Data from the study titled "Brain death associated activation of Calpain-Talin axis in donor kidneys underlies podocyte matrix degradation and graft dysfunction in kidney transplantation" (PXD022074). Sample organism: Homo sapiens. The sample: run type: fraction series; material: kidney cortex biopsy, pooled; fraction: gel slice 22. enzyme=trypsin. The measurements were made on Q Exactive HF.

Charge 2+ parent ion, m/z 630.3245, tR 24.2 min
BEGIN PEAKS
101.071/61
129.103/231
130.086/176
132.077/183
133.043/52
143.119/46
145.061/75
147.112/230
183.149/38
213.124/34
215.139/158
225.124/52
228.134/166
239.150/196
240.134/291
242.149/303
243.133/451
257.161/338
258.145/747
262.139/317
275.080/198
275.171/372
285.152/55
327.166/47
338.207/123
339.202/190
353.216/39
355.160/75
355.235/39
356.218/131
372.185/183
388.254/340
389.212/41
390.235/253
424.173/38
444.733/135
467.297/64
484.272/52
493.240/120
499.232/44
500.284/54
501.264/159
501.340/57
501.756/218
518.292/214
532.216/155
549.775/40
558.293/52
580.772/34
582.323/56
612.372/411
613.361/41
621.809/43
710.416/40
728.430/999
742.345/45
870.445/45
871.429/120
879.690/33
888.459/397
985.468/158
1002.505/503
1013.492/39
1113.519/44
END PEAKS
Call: SGINC(+57.02)PIQKDK
Confidence: almost certain
Modified residues: carbamidomethylation on C5
Chemical formula: C52H90N16O18S
Mass error: +0.4 ppm
Cleavages seen: 8 of 10
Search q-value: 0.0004
Observed mass: 1258.634 Da
Residues whose order the peaks leave open: S1-G2, P6-I7
Interpreted peaks: 728.430 is y6 | 258.145 is b3 | 1002.505 is y8 | 888.459 is y7 | 257.161 is int QK | 262.139 is y2 | 242.149 is int IQ | 240.134 is b3-H2O | 390.235 is y3 | 129.103 is y1-H2O | 147.112 is y1 | 501.756 is y8 2+ | 518.292 is y4 | 275.080 is int NC(+57.02) | 339.202 is int PIQ | 372.185 is b4 | 130.086 is y1-NH3 | 228.134 is int IN | 501.264 is y4-NH3 | 985.468 is y8-NH3 | 532.216 is b5 | 444.733 is y7 2+ | 493.240 is y8-NH3 2+ | 871.429 is y7-NH3 | 145.061 is b2 | 355.160 is b4-NH3 | 467.297 is int PIQK | 101.071 is immonium Q | 582.323 is int PIQKD | 500.284 is y4-H2O | 558.293 is y9 2+ | 133.043 is immonium C(cam) | 742.345 is b7 | 870.445 is y7-H2O | 499.232 is int C(+57.02)PIQ | 1113.519 is b10 | 621.809 is prec-NH3 2+ | 613.361 is y5-H2O | 710.416 is y6-H2O